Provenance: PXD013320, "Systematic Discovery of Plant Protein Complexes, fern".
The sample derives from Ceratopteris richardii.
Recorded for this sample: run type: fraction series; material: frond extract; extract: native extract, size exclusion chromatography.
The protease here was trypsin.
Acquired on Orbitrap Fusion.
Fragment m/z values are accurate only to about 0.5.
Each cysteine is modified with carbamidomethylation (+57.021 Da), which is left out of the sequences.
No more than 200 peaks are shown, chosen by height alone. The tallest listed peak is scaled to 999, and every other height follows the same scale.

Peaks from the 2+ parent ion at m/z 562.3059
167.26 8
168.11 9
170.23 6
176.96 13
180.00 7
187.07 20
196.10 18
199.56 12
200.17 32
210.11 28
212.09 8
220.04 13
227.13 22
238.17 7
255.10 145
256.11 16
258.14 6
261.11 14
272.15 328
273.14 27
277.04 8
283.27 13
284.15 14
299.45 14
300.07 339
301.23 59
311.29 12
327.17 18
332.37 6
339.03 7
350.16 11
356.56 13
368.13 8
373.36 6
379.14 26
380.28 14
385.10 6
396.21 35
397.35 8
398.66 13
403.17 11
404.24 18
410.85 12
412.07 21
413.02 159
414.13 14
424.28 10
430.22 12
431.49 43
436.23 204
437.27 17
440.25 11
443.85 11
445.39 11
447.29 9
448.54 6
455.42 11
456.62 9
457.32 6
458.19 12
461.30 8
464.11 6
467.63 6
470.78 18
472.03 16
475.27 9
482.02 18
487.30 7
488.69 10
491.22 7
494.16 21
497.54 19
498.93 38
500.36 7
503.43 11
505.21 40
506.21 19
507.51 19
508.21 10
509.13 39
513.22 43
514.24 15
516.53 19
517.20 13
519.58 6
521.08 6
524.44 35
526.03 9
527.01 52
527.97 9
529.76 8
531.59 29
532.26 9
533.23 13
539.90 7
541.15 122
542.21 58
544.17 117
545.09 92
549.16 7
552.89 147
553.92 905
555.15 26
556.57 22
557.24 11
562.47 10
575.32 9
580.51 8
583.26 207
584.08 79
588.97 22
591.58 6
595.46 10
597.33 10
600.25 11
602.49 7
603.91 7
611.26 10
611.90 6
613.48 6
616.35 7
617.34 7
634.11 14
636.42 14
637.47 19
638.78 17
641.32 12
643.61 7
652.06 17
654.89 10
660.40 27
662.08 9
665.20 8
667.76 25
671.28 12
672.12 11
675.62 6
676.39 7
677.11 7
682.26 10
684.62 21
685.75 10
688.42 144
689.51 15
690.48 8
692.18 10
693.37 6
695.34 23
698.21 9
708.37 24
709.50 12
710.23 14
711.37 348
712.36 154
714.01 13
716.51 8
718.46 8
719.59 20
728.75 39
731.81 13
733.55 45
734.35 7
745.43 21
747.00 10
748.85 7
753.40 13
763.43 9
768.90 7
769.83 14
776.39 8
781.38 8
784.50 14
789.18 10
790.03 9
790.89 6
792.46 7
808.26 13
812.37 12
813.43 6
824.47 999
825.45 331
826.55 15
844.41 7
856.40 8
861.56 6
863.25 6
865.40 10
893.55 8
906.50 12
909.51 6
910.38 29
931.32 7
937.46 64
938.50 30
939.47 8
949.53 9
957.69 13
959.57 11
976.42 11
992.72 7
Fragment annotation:
y3: 379.14
y4: 436.23
y5: 583.26
y6: 711.37
y7: 824.47
y8: 937.46
b2: 300.07
b4: 541.15
b5: 688.42
b6: 745.43
a2: 272.15
a5: 660.40
b3 or y7²⁺: 413.02
y4 iso1: 437.27
b4 iso1: 542.21
y5 iso1: 584.08
b5 iso1: 689.51
y6 iso1: 712.36
y7 iso1: 825.45
y8 iso1: 938.50
ID: WLLQFGGFR - high
Molecular formula: C56H78N14O11
Theoretical neutral mass: 1122.5974 Da
Bond coverage: 6 of 8
Protein: Protein RETICULATA-RELATED 4, chloroplastic-like (KP509_29G029100, A0A8T2R7Z9)
Residues: 177-185
Neutral mass: 1122.597 Da
Residues the ladder does not order: G7-R9